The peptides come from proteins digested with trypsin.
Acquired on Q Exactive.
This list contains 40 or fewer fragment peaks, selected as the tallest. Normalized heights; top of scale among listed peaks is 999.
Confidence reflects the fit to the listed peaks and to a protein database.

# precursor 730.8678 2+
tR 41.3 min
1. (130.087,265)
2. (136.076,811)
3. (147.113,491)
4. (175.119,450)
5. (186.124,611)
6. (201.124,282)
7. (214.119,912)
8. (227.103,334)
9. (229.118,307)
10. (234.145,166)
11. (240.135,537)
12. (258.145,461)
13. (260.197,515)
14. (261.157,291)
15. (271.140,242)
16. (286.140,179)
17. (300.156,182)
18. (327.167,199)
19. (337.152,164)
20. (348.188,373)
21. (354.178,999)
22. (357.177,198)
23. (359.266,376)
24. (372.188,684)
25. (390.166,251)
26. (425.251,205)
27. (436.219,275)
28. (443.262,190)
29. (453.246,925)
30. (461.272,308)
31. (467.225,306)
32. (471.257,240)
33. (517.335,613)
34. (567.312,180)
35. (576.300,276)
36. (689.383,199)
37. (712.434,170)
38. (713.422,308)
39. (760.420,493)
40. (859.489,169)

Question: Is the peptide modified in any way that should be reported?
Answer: None.

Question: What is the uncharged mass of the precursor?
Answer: It is 1459.721 Da, since (m/z − 1.00728) × 2 gives that value.

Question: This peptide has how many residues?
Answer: Number of residues: 14.

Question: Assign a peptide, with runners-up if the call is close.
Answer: GDIDSNVALDLSNK
Conf.: 0.99

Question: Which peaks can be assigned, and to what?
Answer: 130.09 y1-NH3+; 147.11 y1+; 258.15 a3+; 261.16 y2+; 286.14 b3+; 300.16 internal-ALD; 348.19 y3+; 372.19 internal-SNVA; 443.26 y4-H2O+; 461.27 y4+; 576.30 y5+; 689.38 y6+; 760.42 y7+; 859.49 y8+

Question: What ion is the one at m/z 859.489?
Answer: The peak at m/z 859.489 comes from y8+, that is, the last 8 residues (VALDLSNK), charge 1+.

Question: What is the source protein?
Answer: 1-alkyl-2-acetylglycerophosphocholine esterase (PLA2G7, A0A9L0S6X4), residues 442 to 455.

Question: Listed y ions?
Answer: y1, y2, y3, y4, y5, y6, y7 and y8.